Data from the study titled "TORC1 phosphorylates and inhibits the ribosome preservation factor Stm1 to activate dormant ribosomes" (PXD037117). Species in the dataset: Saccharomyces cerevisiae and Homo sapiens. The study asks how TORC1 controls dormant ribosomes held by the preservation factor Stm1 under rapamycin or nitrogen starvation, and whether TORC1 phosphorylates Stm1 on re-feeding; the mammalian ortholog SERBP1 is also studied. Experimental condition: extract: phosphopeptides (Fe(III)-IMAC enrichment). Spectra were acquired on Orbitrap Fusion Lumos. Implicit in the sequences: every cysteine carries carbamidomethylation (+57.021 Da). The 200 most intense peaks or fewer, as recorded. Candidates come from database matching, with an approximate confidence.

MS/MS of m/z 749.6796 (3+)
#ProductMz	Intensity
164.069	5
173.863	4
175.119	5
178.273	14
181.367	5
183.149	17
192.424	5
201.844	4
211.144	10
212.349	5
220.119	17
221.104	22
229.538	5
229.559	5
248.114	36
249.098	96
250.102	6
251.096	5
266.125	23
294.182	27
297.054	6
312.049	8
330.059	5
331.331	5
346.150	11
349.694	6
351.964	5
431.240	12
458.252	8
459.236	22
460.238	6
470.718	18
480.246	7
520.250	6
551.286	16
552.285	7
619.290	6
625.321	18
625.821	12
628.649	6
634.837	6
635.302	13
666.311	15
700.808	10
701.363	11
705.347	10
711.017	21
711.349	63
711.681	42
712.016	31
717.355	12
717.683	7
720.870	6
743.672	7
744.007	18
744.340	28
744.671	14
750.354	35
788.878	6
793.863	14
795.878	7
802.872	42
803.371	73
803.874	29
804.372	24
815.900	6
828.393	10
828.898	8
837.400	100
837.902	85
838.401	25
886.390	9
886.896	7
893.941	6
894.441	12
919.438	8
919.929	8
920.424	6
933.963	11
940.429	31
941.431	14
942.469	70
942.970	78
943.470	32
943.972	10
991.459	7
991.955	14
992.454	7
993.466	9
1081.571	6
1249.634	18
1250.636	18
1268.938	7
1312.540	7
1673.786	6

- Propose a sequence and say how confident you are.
  QHPLPS[+79.9663]EEPLVHHDAGEFK 0.99

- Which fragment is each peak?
  183.149  int(PL-CO)
211.144  int(PL)
248.114  b2-H2O
249.098  b2-NH3
250.102  b2-NH3 iso1
266.125  b2
294.182  y2
346.150  b3-NH3
458.252  b4-H2O
459.236  b4-NH3
460.238  b4-NH3 iso1
470.718  y8^2
480.246  y4
520.250  y9^2
551.286  y5
552.285  y5 iso1
625.321  y11^2
625.821  y11^2 iso1
666.311  y6
743.672  parent-H2O^3
744.007  parent-NH3^3
744.340  parent-NH3^3 iso1
744.671  parent-NH3^3 iso2
788.878  y14-H3PO4^2
803.371  y7
804.372  y7 iso1
837.400  y15-H3PO4^2
837.902  y15-H3PO4^2 iso1
838.401  y15-H3PO4^2 iso2
886.390  y15^2
886.896  y15^2 iso1
893.941  y16-H3PO4^2
894.441  y16-H3PO4^2 iso1
940.429  y8
941.431  y8 iso1
942.469  y17-H3PO4^2
942.970  y17-H3PO4^2 iso1
943.470  y17-H3PO4^2 iso2
943.972  y17-H3PO4^2 iso3
991.459  y17^2
991.955  y17^2 iso1
992.454  y17^2 iso2
1249.634  y11
1250.636  y11 iso1
1673.786  y15-H3PO4

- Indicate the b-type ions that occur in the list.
  b2.

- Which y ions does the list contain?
  y2, y4, y5, y6, y7, y8, y9, y11, y15 and y17.

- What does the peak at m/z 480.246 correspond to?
  The peak at m/z 480.246 is assigned to y4, which represents the last 4 residues (GEFK), charge 1+.